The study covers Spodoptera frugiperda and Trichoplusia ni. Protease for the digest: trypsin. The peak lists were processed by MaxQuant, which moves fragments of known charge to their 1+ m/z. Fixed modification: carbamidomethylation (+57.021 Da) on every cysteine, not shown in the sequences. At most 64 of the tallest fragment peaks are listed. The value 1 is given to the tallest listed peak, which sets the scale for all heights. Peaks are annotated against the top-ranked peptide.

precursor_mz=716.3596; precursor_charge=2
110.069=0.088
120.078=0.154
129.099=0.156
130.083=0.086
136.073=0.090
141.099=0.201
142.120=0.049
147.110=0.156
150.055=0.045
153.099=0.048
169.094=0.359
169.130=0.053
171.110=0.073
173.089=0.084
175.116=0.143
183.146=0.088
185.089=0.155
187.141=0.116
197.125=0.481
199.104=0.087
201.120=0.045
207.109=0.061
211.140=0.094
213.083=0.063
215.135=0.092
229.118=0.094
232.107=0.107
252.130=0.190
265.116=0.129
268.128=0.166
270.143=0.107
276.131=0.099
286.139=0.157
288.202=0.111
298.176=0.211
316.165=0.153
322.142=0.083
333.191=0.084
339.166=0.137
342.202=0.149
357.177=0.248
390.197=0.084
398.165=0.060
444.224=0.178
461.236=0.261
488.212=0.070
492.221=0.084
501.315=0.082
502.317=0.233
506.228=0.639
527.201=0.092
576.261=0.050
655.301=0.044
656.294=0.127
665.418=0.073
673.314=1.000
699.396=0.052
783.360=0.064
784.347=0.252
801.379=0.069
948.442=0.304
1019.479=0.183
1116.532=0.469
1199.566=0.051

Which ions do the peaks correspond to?
390.197 y3+ +NEK; 461.236 y4+ +A; 576.261 y5+ +D; 673.314 y6+ +P; 801.379 y7+ +Q; 948.442 y8+ +F; 1019.479 y9+ +A; 1116.532 y10+ +P; 655.301 y6-H2O+; 656.294 y6-NH3+; 783.360 y7-H2O+; 784.347 y7-NH3+; 1199.566 y11-H2O+; 298.176 b3-H2O+; 270.143 internal TPA; 316.165 internal PAF; 398.165 internal PDAN; 444.224 internal PAFQ; 488.212 internal FQPD

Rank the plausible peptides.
{"LTTPAFQPDANEK": "almost certain, 99%"}

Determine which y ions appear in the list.
y3, y4, y5, y6, y7, y8, y9 and y10.

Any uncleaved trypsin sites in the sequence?
None.

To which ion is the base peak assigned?
You are looking at y6+ at m/z 673.314, which corresponds to the last 6 residues (PDANEK), charge 1+.